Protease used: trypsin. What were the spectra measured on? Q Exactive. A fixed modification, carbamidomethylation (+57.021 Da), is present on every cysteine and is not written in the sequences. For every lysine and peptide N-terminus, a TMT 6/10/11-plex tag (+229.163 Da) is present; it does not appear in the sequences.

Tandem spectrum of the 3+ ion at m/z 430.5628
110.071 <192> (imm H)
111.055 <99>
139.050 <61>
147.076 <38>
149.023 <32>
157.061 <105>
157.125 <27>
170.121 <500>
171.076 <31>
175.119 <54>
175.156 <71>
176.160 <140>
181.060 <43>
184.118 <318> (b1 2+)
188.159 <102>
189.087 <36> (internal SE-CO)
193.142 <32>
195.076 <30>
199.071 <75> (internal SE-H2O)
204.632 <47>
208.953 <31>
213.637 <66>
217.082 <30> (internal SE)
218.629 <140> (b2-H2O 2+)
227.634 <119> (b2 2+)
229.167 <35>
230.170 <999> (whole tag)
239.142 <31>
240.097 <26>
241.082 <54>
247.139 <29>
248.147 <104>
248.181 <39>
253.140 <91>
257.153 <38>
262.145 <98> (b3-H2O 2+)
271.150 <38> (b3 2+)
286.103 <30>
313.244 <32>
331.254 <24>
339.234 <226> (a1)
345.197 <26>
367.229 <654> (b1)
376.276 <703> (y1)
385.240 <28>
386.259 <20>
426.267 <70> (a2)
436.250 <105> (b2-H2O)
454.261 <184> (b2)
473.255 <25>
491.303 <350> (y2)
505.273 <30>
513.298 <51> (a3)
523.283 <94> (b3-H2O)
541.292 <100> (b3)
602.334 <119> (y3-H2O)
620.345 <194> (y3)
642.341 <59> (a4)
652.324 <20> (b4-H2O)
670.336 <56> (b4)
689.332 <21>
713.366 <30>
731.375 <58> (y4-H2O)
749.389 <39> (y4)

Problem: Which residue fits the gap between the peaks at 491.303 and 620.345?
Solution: For a gap of 129.042, the match is glutamate (E), with residue mass 129.043.

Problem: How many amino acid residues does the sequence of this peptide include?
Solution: 7 residues in total.

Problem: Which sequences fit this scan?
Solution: {"HSSEEDK": "almost certain, 99%"}

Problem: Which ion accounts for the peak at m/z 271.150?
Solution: m/z 271.150, ion b3 2+, the first 3 residues (HSS), charge 2+.